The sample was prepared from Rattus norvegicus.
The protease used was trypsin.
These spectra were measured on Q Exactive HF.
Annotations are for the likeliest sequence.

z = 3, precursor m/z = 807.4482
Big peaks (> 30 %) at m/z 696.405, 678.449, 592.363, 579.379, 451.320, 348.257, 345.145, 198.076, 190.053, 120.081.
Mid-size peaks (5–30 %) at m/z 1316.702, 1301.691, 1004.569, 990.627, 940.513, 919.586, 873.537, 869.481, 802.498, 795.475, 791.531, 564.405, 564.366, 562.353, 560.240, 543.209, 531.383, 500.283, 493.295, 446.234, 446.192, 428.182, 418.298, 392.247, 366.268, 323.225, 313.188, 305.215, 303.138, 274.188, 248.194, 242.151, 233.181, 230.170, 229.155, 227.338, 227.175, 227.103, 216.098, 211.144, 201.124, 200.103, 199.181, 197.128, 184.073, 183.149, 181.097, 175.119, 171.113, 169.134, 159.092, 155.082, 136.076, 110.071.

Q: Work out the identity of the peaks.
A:
451.320 y1+
579.379 y2+
678.449 y3+
791.531 y4+
919.586 y5+
990.627 y6+
190.053 b1+
303.138 b2+
560.240 b4+
562.353 y2-NH3+
543.209 b4-NH3+
313.188 int IAQ
305.215 whole tag

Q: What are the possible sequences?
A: (+42.01)-M(+15.99)LQEESDLSLIIAQIVQK(+304.21)
P(correct): 99%